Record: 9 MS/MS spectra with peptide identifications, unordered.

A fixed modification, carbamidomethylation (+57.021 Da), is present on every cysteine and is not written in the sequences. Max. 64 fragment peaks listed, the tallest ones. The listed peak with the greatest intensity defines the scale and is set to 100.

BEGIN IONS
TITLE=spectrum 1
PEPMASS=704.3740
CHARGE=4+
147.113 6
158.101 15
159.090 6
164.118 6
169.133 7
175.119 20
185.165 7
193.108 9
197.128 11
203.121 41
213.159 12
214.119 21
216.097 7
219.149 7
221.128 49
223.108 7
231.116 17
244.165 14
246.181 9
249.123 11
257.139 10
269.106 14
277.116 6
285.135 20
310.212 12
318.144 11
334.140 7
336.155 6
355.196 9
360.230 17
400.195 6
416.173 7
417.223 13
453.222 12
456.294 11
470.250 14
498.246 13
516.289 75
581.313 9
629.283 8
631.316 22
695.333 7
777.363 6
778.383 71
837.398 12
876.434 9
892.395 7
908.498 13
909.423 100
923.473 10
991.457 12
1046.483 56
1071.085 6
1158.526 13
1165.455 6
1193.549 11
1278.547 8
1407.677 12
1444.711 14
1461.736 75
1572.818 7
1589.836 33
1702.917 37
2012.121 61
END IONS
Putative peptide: MVLSQDEPVIIKPMPGRPNTQNPPR
Confidence: 0.90
Molecular formula: C122H204N36O36S2 | Monoisotopic mass: 2813.4680 Da | Error: -0.4 ppm | Cleavages seen: 9 of 24
Ion assignments: y1+ 175.119; y8+ 923.473; y13+ 1461.736; y14+ 1589.836; y15+ 1702.917; y16++ 908.498; y18+ 2012.121; y19++ 1071.085; b2+ 231.116; y13-NH3+ 1444.711; y14-NH3+ 1572.818; a2+ 203.121; internal PVI 310.212

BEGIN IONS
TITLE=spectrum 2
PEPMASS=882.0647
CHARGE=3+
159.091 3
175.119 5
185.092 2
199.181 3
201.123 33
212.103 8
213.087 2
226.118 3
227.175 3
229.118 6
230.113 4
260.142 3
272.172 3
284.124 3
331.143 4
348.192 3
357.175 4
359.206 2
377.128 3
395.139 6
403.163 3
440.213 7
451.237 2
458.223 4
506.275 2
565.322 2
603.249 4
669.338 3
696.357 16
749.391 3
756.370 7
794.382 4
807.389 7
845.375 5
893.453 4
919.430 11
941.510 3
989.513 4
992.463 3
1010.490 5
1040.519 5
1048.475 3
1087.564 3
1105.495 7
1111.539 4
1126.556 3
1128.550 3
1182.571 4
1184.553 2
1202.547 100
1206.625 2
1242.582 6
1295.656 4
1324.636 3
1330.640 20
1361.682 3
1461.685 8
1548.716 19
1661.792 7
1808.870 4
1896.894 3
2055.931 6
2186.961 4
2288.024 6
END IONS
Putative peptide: DIQTMCSFLSMKPGEYSYFSPR
Confidence: 0.99
Molecular formula: C117H174N28O36S3 | Monoisotopic mass: 2643.1808 Da | Error: -3.2 ppm | Cleavages seen: 19 of 21
Ion assignments: y1+ 175.119; y2+ 272.172; y3+ 359.206; y4+ 506.275; y5+ 669.338; y6+ 756.370; y7+ 919.430; y8+ 1048.475; y9+ 1105.495; y10+ 1202.547; y11+ 1330.640; y12+ 1461.685; y13+ 1548.716; y14+ 1661.792; y15+ 1808.870; y17+ 2055.931; y18+ 2186.961; y19+ 2288.024; b2+ 229.118; b3+ 357.175; b4+ 458.223; y10-H2O+ 1184.553; b4-H2O+ 440.213; a2+ 201.123; internal SP 185.092; internal QT-H2O 212.103; internal QT 230.113; internal MK 260.142; internal PGE 284.124; internal SFL 348.192; internal CSF-H2O 377.128; internal CSF 395.139

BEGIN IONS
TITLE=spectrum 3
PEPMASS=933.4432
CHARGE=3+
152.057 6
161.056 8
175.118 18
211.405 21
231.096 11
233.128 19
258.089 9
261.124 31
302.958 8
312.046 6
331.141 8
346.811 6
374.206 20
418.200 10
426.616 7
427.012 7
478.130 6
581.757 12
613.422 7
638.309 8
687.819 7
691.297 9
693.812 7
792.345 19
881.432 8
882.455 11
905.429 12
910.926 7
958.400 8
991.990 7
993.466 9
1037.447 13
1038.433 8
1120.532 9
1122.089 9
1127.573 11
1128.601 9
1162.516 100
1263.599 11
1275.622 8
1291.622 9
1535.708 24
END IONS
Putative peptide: FCCLDVLEILPYLPCLTASDQDR
Confidence: 0.90
Molecular formula: C122H192N30O39S3 | Monoisotopic mass: 2797.3125 Da | Error: -1.7 ppm | Cleavages seen: 9 of 22
Ion assignments: y1+ 175.118; y3+ 418.200; y6+ 691.297; y7+ 792.345; y8+ 905.429; y10+ 1162.516; y10++ 581.757; y11+ 1275.622; y11++ 638.309; y13+ 1535.708; y15++ 881.432; b8+ 1037.447; b10+ 1263.599; internal PY-CO 233.128; internal PC 258.089; internal PY 261.124; internal LPY 374.206

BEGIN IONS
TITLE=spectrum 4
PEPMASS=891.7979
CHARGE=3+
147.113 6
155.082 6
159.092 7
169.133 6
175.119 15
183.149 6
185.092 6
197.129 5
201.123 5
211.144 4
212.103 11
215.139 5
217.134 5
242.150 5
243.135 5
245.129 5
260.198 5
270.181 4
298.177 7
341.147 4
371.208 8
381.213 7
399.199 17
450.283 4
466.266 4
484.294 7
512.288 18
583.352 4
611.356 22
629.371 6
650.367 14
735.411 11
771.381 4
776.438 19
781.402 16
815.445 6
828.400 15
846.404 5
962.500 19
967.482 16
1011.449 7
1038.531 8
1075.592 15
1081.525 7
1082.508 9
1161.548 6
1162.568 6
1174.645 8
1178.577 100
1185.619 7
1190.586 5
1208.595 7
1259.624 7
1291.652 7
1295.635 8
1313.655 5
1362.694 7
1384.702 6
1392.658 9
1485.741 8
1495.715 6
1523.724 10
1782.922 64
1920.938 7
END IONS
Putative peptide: GVPGPFLVCGPLSTLPNWMAEFKR
Confidence: 0.90
Molecular formula: C124H189N31O31S2 | Monoisotopic mass: 2672.3607 Da | Error: +4.2 ppm | Cleavages seen: 8 of 23
Ion assignments: y1+ 175.119; y3+ 450.283; y5+ 650.367; y6+ 781.402; y7+ 967.482; y8+ 1081.525; y9+ 1178.577; y10+ 1291.652; y3-NH3++ 217.134; y9-NH3+ 1161.548; internal PLS 298.177; internal PGPF 399.199; internal PGPFL 512.288; internal PGPFLV 611.356; immonium W 159.092

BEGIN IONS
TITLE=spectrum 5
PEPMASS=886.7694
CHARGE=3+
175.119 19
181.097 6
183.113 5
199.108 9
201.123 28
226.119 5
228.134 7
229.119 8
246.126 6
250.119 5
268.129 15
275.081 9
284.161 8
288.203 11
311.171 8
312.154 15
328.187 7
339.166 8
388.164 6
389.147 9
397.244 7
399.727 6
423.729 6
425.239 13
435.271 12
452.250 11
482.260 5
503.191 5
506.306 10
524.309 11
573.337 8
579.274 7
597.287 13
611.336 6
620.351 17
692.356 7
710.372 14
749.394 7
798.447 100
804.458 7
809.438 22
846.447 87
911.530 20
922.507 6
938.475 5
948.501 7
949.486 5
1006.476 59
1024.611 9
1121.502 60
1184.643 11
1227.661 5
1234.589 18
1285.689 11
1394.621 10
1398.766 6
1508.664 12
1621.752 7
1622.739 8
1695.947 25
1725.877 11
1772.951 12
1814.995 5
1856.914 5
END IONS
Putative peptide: DLPTSPVDLVINCLDCPENAFLR
Confidence: 0.99
Molecular formula: C115H184N30O38S2 | Monoisotopic mass: 2657.2829 Da | Error: +1.3 ppm | Cleavages seen: 16 of 22
Ion assignments: y1+ 175.119; y2+ 288.203; y3+ 435.271; y4+ 506.306; y5+ 620.351; y6+ 749.394; y7+ 846.447; y7++ 423.729; y8+ 1006.476; y9+ 1121.502; y10+ 1234.589; y11+ 1394.621; y12+ 1508.664; y13+ 1621.752; b2+ 229.119; b7+ 710.372; b9+ 938.475; b7-H2O+ 692.356; a2+ 201.123; internal PT-H2O 181.097; internal PT 199.108; internal IN 228.134; internal NC 275.081; internal SPV 284.161; internal PVD 312.154; internal VDL 328.187; internal INC 388.164; internal CLD 389.147; internal PVDL 425.239; internal PTSPV 482.260; internal NCLD 503.191; internal PVDLV 524.309; internal PTSPVD 597.287

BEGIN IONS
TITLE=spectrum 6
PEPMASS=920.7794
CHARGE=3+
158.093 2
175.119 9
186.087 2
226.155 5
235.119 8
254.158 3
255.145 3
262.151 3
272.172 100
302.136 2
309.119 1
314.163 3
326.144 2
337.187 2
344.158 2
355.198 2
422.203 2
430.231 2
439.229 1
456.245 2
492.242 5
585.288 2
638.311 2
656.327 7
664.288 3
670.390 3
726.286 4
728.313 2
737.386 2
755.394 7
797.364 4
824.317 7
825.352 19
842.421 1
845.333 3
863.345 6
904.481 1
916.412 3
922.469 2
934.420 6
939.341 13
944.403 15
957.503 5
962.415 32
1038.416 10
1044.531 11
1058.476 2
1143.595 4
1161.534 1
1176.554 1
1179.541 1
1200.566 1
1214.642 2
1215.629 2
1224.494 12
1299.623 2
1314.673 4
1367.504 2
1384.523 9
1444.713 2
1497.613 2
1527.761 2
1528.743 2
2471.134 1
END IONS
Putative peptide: HPPCQNEVPKETEAVSGTEAVIDPR
Confidence: 0.90
Molecular formula: C116H186N34O42S | Monoisotopic mass: 2759.3185 Da | Error: -0.8 ppm | Cleavages seen: 11 of 24
Ion assignments: y1+ 175.119; y2+ 272.172; y6+ 670.390; y9+ 957.503; y10+ 1044.531; y11+ 1143.595; y12+ 1214.642; y14+ 1444.713; b2+ 235.119; b7+ 863.345; b8+ 962.415; y1-NH3+ 158.093; y2-NH3+ 255.145; y16-H2O++ 842.421; b3-H2O+ 314.163; b7-H2O+ 845.333; b8-H2O+ 944.403; b10-H2O++ 585.288; b23-H2O+ 2471.134; a8+ 934.420; internal PK 226.155; internal TEA 302.136; internal PKE-H2O 337.187; internal PKE 355.198; internal PKET 456.245; internal PKETEA 656.327; internal PPCQNE 726.286

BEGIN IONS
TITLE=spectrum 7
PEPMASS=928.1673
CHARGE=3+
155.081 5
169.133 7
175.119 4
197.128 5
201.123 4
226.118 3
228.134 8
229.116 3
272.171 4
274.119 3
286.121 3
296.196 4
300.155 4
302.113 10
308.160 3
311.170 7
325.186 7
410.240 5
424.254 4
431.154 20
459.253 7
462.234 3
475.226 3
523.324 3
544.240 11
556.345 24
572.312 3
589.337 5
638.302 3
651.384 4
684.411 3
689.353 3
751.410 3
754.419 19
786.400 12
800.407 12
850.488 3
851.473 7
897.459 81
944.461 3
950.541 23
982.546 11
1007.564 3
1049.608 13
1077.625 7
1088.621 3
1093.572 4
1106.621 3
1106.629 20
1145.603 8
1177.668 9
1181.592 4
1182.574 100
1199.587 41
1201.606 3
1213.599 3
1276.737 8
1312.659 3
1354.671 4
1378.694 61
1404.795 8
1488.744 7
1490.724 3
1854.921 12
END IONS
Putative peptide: KAVQGGAAAPVVGAVQPVPGMPPMTQAPR
Confidence: 0.98
Molecular formula: C122H204N36O34S2 | Monoisotopic mass: 2781.4782 Da | Error: +0.7 ppm | Cleavages seen: 14 of 28
Ion assignments: y1+ 175.119; y2+ 272.171; y5+ 572.312; y7+ 800.407; y8+ 897.459; y11+ 1182.574; y13+ 1378.694; b9+ 754.419; b10+ 851.473; b11+ 950.541; b12+ 1049.608; b13+ 1106.629; b14+ 1177.668; b14++ 589.337; b15+ 1276.737; b16+ 1404.795; y14-H2O+ 1488.744; b4-NH3+ 410.240; b13-H2O+ 1088.621; internal PG 155.081; internal PV-CO 169.133; internal PV 197.128; internal QP 226.118; internal VQ 228.134; internal PGM 286.121; internal PVV 296.196; internal AAAP 311.170; internal VQP 325.186; internal VQPV 424.254; internal PVVGAV 523.324

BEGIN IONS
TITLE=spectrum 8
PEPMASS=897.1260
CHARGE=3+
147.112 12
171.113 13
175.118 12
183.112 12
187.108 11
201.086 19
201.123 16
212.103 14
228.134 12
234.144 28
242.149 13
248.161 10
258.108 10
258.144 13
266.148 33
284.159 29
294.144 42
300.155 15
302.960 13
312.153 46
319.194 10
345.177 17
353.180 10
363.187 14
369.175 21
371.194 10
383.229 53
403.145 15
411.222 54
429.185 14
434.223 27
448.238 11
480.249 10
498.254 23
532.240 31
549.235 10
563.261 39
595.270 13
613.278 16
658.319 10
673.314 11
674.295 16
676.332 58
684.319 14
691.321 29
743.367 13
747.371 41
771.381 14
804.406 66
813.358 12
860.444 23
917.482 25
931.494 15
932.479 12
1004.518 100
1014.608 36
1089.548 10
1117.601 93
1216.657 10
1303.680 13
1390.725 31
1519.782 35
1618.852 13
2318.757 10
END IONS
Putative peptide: QTVVSDAELGAVESSVISLLQEAESK
Confidence: 0.90
Molecular formula: C114H193N29O45 | Monoisotopic mass: 2688.3705 Da | Error: -5.3 ppm | Cleavages seen: 15 of 25
Ion assignments: y1+ 147.112; y2+ 234.144; y3+ 363.187; y4+ 434.223; y5+ 563.261; y6+ 691.321; y7+ 804.406; y8+ 917.482; y9+ 1004.518; y10+ 1117.601; y11+ 1216.657; y12+ 1303.680; y13+ 1390.725; y14+ 1519.782; y15+ 1618.852; y3-H2O+ 345.177; y6-H2O+ 673.314; y6-NH3+ 674.295; b2-H2O+ 212.103; b3-NH3+ 312.153; b4-NH3+ 411.222; b5-NH3+ 498.254; b6-NH3+ 613.278; b7-NH3+ 684.319; b8-NH3+ 813.358; internal LG 171.113; internal TV-H2O 183.112; internal VS 187.108; internal AE 201.086; internal TV 201.123; internal GAV 228.134; internal LQ 242.149; internal QE 258.108; internal ELG 300.155; internal LQE-H2O 353.180; internal LQE 371.194; internal SDAE 403.145

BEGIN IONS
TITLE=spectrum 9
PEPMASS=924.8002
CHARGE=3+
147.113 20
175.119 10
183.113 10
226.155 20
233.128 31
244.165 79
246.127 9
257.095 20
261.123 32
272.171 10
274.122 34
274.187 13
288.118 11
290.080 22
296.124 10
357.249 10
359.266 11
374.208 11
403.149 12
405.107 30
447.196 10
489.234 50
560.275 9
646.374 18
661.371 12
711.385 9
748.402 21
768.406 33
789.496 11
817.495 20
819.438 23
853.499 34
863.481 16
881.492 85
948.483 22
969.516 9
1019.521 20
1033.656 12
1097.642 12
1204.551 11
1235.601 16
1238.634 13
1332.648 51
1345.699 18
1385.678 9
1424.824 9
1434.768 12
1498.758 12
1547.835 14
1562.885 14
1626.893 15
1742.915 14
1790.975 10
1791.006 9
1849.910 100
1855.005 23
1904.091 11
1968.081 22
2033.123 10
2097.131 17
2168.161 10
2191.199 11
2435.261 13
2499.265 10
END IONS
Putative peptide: HLLSLM[+15.9949]GIPYLDAPSEAEASCAALVK
Confidence: 0.90
Molecular formula: C122H198N30O39S2 | Monoisotopic mass: 2771.3874 Da | Error: -3.1 ppm | Cleavages seen: 12 of 25
Ion assignments: y1+ 147.113; y3+ 359.266; y6+ 661.371; y7+ 748.402; y8+ 819.438; y9+ 948.483; y10+ 1019.521; y12+ 1235.601; y13+ 1332.648; b6+ 711.385; b7+ 768.406; b8+ 881.492; y14-H2O+ 1385.678; b8-CH4SO+ 817.495; b8-H2O+ 863.481; a8+ 853.499; internal SEA 288.118; internal IPY 374.208; internal PYLD 489.234; internal PYLDA 560.275

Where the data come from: This sample is of Cricetulus griseus origin. The study asks why mutant Chinese hamster ovary cells (CHO-MG) take up less polyamine and resist the polyamine synthesis inhibitor MGBG. Label-free membrane proteomics compared four biological replicates each of wild-type CHO and CHO-MG cells, alongside genome sequencing and knockdown or complementation of ATP13A3. The proteins underwent trypsin digestion. What were the spectra measured on? Q Exactive HF. The peak lists were processed by MaxQuant, which moves fragments of known charge to their 1+ m/z.